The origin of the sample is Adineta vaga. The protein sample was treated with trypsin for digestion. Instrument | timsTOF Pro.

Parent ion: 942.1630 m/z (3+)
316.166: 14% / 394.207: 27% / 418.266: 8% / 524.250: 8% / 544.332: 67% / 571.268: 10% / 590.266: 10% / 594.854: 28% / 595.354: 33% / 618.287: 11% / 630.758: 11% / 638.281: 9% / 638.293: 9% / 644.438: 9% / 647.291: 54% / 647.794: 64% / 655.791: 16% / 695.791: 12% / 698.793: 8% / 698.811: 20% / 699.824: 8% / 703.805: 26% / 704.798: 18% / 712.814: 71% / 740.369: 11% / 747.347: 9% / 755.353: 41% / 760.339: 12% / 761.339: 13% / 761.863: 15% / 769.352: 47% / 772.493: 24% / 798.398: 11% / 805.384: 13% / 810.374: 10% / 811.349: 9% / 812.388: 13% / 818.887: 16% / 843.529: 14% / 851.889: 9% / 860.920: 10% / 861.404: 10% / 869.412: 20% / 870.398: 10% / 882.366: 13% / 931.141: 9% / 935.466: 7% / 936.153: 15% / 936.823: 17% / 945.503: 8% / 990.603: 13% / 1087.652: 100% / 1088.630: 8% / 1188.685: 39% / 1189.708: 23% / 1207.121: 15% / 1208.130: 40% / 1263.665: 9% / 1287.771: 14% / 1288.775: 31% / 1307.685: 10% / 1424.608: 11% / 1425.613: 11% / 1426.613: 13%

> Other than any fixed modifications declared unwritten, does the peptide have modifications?
The answer is no.

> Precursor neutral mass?
2823.467 Da, the result of (m/z minus 1.00728) times 3.

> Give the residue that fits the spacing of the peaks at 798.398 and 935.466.
Observed difference: 137.068. Matching residue: histidine (H). Residue mass: 137.059.

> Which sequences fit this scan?
NPSIGSELHQDDMIVTPFAQLLASLK - 99%

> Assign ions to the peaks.
316.17 = internal PFA; 394.21 = b4-H2O; 418.27 = y4; 544.33 = y10 2+; 594.85 = y11 2+; 595.35 = y11 2+ isotope; 638.28 = b12-H2O 2+; 644.44 = y6; 647.29 = b12 2+; 647.79 = b12 2+ isotope; 703.81 = b13-H2O 2+; 712.81 = b13 2+; 760.34 = b14-H2O 2+; 769.35 = b14 2+; 772.49 = y7; 798.40 = b8; 810.37 = b15-NH3 2+; 818.89 = b15 2+; 843.53 = y8; 869.41 = b16 2+; 935.47 = b9; 936.15 = precursor-H2O 3+; 945.50 = y17 2+; 990.60 = y9; 1087.65 = y10; 1188.69 = y11; 1207.12 = y22 2+; 1263.67 = y23 2+; 1287.77 = y12; 1424.61 = b13; 1425.61 = b13 isotope; 1426.61 = b13 2nd isotope

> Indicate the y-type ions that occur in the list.
y4, y6, y7, y8, y9, y10, y11, y12, y17, y22 and y23.

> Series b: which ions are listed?
b8, b9, b12, b13, b14, b15 and b16.

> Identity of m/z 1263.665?
m/z 1263.665 = y23 2+; the last 23 residues (IGSELHQDDMIVTPFAQLLASLK), charge 2+.